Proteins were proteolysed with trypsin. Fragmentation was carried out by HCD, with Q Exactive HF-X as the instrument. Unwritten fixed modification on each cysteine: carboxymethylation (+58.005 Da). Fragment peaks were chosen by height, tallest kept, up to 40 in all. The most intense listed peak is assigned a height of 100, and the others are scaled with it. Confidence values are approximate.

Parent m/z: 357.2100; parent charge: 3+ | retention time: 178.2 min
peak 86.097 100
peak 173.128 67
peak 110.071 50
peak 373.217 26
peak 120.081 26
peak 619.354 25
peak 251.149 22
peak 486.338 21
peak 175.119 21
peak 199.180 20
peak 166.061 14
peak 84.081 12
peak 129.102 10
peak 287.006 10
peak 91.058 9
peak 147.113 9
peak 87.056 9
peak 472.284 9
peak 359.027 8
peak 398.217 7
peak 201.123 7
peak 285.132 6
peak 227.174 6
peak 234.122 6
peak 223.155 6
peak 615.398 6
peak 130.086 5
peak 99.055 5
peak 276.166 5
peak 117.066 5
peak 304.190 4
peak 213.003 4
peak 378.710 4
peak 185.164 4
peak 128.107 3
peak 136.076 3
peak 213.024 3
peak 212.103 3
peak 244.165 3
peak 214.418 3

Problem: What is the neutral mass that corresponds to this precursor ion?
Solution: 1068.608 Da [(m/z − 1.00728) × 3].

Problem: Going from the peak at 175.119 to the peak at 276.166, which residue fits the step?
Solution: The step is 101.047; threonine (T) has residue mass 101.048 and matches it.

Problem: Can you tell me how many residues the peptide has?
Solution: Peptide length = 9 residues.

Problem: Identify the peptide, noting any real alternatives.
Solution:
#1 SLLHFVPTR [almost certain]

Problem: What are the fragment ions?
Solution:
86.097,immonium L/I
110.071,immonium H
120.081,immonium F
173.128,a(2)
175.119,y(1)
199.180,LL-CO internal
201.123,b(2)
223.155,LH-CO internal
227.174,LL internal
251.149,LH internal
276.166,y(2)
285.132,HF internal
373.217,y(3)
378.710,y(6) 2+
398.217,LHF internal
472.284,y(4)
619.354,y(5)

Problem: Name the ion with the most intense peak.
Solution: The ion immonium L/I accounts for m/z 86.097: the immonium ion of leucine or isoleucine.

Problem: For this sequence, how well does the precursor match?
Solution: The theoretical m/z is 357.2099, which gives an error of +0.1 ppm.